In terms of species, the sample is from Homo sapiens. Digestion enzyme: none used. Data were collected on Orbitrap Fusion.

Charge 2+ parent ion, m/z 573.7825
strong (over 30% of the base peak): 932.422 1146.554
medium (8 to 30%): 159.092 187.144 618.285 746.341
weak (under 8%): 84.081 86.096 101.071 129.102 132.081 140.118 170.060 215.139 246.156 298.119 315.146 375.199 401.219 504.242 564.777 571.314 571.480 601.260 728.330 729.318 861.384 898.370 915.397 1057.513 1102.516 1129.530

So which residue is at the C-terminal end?
Residue: alanine (A).

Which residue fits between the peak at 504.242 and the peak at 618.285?
The gap comes to 114.043. The residue that fits is asparagine (N), residue mass 114.043.

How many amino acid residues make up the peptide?
9 residues long.

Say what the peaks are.
- y2+, 246.156
- y3+, 375.199
- y4+, 504.242
- y5+, 618.285
- y6+, 746.341
- y7+, 932.422
- b2+, 215.139
- b3+, 401.219
- b8+, 1057.513
- y5-NH3+, 601.260
- y6-H2O+, 728.330
- y6-NH3+, 729.318
- y7-NH3+, 915.397
- a2+, 187.144
- precursor-H2O++, 564.777
- precursor+, 1146.554
- int WQ, 315.146
- imm L/I, 86.096
- imm Q, 101.071
- imm W, 159.092

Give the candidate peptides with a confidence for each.
TLWQNEERA (99%)

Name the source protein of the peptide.
Chromodomain-helicase-DNA-binding protein 5 (CHD5, Q8TDI0), residues 1717 to 1725 (shared; other genes: 1).

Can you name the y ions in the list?
y2, y3, y4, y5, y6 and y7.

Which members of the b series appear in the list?
b2, b3 and b8.

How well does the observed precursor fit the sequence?
We calculate m/z 573.7805, so the error is +3.4 ppm.